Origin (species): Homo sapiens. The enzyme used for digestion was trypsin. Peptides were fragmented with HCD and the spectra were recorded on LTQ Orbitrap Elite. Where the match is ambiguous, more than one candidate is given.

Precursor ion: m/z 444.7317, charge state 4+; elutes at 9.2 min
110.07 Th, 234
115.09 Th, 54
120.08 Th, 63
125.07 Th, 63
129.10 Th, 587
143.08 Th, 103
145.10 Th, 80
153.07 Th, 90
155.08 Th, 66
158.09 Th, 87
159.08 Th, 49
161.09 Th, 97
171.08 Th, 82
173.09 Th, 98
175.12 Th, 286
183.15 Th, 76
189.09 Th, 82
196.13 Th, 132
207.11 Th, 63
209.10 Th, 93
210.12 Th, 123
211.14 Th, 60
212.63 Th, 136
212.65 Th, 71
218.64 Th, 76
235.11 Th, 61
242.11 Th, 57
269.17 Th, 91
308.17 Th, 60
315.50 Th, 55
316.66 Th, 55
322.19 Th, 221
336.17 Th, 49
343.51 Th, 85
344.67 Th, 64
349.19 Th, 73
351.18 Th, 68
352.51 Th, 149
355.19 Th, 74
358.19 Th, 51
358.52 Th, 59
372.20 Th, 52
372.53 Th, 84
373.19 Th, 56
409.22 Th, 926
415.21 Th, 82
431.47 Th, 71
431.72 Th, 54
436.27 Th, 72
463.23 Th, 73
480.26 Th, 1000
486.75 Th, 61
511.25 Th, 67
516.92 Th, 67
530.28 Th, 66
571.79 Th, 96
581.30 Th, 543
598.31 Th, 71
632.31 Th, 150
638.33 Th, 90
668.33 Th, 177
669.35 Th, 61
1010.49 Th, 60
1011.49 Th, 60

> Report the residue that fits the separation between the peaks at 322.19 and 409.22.
The gap comes to 87.03. The residue that fits is serine (S), residue mass 87.03.

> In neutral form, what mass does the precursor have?
Neutral mass = 4 × (m/z − 1.00728) = 1774.898 Da.

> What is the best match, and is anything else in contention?
KVAHSDKPGSTSTASFR (0.99)

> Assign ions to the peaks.
110.07 immonium H; 120.08 immonium F; 145.10 int(TA-CO); 155.08 int(PG); 158.09 y1-NH3; 159.08 int(AS); 161.09 int(ST-CO); 171.08 int(ST-H2O); 173.09 int(TA); 175.12 y1; 189.09 int(ST); 207.11 int(SF-CO); 209.10 int(AH); 210.12 b4-NH3 2+; 211.14 b2-NH3; 218.64 b4 2+; 235.11 int(SF); 242.11 int(PGS); 308.17 int(VAH); 322.19 y2; 409.22 y3; 436.27 b4; 463.23 y4-NH3; 480.26 y4; 516.92 y15 3+; 581.30 y5; 598.31 b12 2+; 638.33 b6; 668.33 y6; 1010.49 y10; 1011.49 y10 iso1

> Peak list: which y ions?
y1, y2, y3, y4, y5, y6, y10 and y15.